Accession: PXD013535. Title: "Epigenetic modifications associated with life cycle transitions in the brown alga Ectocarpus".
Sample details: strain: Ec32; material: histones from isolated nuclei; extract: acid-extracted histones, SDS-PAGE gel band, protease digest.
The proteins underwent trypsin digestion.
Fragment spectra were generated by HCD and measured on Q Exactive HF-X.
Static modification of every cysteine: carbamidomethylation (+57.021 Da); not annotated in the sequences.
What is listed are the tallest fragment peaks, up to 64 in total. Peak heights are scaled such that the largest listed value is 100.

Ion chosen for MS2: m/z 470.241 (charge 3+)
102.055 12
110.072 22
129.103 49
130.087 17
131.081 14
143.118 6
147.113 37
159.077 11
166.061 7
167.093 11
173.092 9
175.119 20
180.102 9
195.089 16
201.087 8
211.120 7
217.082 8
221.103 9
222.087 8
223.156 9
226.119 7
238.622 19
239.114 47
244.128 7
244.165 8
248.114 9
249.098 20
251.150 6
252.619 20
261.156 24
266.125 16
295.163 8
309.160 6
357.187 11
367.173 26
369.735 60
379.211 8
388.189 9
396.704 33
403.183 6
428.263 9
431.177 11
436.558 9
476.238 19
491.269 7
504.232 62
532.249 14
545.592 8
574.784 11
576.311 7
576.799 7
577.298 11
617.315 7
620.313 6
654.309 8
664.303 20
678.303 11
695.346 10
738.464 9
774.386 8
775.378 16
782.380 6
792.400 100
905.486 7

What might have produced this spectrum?
THQHIPYRDNK (99%)

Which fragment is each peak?
147.113 y1+ +K | 261.156 y2+ +N | 131.081 y2++ | 695.346 y5+ +YRD | 792.400 y6+ +P | 396.704 y6++ | 905.486 y7+ +I | 436.558 y10+++ +HQH | 239.114 b2+ +TH | 367.173 b3+ +Q | 504.232 b4+ +H | 252.619 b4++ | 617.315 b5+ +I | 309.160 b5++ | 574.784 b9++ | 129.103 y1-H2O+ | 130.087 y1-NH3+ | 244.128 y2-NH3+ | 774.386 y6-H2O+ | 775.378 y6-NH3+ | 388.189 y6-NH3++ | 576.799 y9-H2O++ | 221.103 b2-H2O+ | 211.120 a2+ | 476.238 a4+ | 223.156 internal-HI-CO | 251.150 internal-HI | 266.125 internal-HQ | 379.211 internal-QHI | 403.183 internal-HQH | 532.249 internal-PYRD | 110.072 immonium H